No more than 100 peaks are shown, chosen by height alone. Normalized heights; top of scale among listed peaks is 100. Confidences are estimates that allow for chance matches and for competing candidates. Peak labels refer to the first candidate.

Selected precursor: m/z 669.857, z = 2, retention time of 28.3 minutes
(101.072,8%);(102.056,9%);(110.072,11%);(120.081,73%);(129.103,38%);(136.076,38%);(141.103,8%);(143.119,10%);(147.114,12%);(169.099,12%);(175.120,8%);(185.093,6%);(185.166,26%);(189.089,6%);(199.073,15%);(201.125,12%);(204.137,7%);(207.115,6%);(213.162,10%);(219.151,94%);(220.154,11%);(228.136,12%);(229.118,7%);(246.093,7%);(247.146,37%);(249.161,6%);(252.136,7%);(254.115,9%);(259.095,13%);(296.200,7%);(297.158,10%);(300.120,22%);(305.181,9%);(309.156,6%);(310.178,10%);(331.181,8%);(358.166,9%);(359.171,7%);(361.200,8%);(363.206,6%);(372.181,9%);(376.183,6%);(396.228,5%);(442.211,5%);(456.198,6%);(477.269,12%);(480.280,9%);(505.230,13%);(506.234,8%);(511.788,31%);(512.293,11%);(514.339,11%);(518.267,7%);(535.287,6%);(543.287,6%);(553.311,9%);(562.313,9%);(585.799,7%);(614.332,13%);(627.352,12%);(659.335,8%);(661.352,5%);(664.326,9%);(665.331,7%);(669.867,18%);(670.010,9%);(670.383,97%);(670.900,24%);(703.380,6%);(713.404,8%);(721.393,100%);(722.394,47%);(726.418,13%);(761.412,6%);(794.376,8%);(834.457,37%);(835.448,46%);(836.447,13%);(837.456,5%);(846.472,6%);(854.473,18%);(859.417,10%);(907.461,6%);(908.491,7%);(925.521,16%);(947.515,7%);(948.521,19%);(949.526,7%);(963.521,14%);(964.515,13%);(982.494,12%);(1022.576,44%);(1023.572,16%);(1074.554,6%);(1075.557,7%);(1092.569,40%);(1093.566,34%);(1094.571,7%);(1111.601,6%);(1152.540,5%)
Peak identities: 102.056: Imm-E | 120.081: Imm-F | 129.103: y1-H2O | 147.114: y1 | 204.137: y2 | 219.151: a2 | 220.154: a2 isotope | 247.146: b2 | 305.181: y3 | 358.166: int(VEE) | 361.200: y7^2+ | 372.181: int(EEL) | 376.183: b3 | 477.269: y5 | 505.230: b4 | 506.234: b4 isotope | 518.267: int(PFTAT) | 661.352: precursor-NH3^2+ | 703.380: y7-H2O | 721.393: y7 | 722.394: y7 isotope | 834.457: y8 | 963.521: y9 | 1074.554: y10-H2O | 1075.557: y10-NH3 | 1092.569: y10 | 1093.566: y10 isotope | 1094.571: y10 2nd isotope
Best candidate: FVEELPFTATGK
Confidence in the match: 0.99
Alternative assignments: none in contention
Modifications: none; Elemental formula: C63H95N13O19; Monoisotopic mass: 1337.6867 Da; Intensity explained: 42%; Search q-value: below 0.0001; From protein: AMP-dependent synthetase/ligase (DEACI_2642, A0A8S0W8Q8); Residues: 522-533; Organism: Acididesulfobacillus acetoxydans; Precursor neutral mass: 1337.699 Da; Order taken from the database: F1-V2, P6-F7, T8-A9
Apparently also in the isolation window: DTTPAQVFAVYK, charge 2, m/z 670.35; its peaks: 310.178: y2 | 627.352: y5 | 726.418: y6 | 925.521: y8 | 1022.576: y9

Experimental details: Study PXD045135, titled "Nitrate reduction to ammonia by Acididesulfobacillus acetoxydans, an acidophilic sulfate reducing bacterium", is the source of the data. Source species: Acididesulfobacillus acetoxydans. Recorded for this sample: strain: DSM 29876; material: cells; medium: anoxic basal medium with glycerol and yeast extract; time: mid-exponential phase; treatment: sulfate as electron acceptor (20 mM sulfate). Proteins were proteolysed with trypsin. Acquisition: HCD on Orbitrap Exploris 480.